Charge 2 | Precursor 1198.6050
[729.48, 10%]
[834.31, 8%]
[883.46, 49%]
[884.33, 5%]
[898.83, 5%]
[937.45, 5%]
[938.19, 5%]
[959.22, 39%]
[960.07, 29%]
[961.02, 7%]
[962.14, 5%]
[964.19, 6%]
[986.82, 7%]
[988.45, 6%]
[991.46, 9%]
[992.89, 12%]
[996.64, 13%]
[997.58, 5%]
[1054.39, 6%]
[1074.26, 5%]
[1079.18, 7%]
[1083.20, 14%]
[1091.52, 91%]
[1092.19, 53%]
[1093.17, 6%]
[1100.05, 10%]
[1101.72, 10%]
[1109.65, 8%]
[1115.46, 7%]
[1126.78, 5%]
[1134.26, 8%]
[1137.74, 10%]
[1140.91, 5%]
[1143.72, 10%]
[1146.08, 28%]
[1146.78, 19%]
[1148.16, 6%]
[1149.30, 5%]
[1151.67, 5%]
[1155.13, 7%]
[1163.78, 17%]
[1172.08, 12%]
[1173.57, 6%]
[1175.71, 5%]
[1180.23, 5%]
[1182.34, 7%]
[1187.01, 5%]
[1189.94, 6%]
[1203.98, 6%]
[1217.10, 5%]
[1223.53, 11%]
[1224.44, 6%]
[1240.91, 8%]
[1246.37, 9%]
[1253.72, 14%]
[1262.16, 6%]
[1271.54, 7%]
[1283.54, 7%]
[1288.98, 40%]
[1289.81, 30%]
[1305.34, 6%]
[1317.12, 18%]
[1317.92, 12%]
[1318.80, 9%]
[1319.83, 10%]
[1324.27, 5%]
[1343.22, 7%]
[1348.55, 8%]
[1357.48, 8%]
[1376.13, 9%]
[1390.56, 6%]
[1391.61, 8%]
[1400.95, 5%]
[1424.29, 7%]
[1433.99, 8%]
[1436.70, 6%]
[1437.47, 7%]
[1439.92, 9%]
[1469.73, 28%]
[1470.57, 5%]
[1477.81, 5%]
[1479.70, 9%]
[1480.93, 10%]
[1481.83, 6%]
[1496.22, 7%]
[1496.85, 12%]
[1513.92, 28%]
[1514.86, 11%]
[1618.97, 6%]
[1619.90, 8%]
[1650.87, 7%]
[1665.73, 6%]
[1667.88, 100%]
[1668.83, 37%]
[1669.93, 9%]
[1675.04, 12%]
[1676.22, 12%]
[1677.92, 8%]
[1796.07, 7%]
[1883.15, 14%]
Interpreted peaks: 883.46 y7 | 996.64 y8 | 1143.72 y9 | 1469.73 y12 | 1667.88 y14 | 1796.07 y15 | 1883.15 y16 | 992.89 y17++ | 1091.52 y19++ | 1148.16 y20++ | 729.48 b7 | 1253.72 b12 | 1400.95 b13 | 1513.92 b14 | 1650.87 y14-NH3 | 1496.85 b14-NH3 | 884.33 y7 13C | 997.58 y8 13C | 1470.57 y12 13C | 1514.86 b14 13C | 1668.83 y14 13C
Proposed peptide: TLPTTSQPTPTQFLPYFEEAK 99%
Modified residues: none | Formula: C111H166N24O35 | Calculated mass: 2395.1947 Da | Mass error: +0.3 ppm | Explained intensity: 37% | Cleavages seen: 10 of 20 | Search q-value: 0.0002 | Order not shown by the fragments: P3-T4, P8-T9, P10-Q12, P15-K21

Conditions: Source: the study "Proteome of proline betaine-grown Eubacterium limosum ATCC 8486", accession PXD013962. The sample is from Eubacterium limosum. The study asks which enzymes let the human gut acetogen Eubacterium limosum demethylate proline betaine to N-methyl proline. Cells grown on defined medium with proline betaine were profiled by proteomics, and the proteomes were compared with lactate-grown cells to find the proline betaine:tetrahydrofolate methyltransferase system. Conditions of this sample: strain: ATCC 8486; material: cells; medium: defined medium with 50 mM proline betaine; treatment: growth substrate proline betaine. Peptides were produced with trypsin as the protease. Tandem mass spectra were obtained on Orbitrap Fusion. Fragment m/z values are accurate only to about 0.5.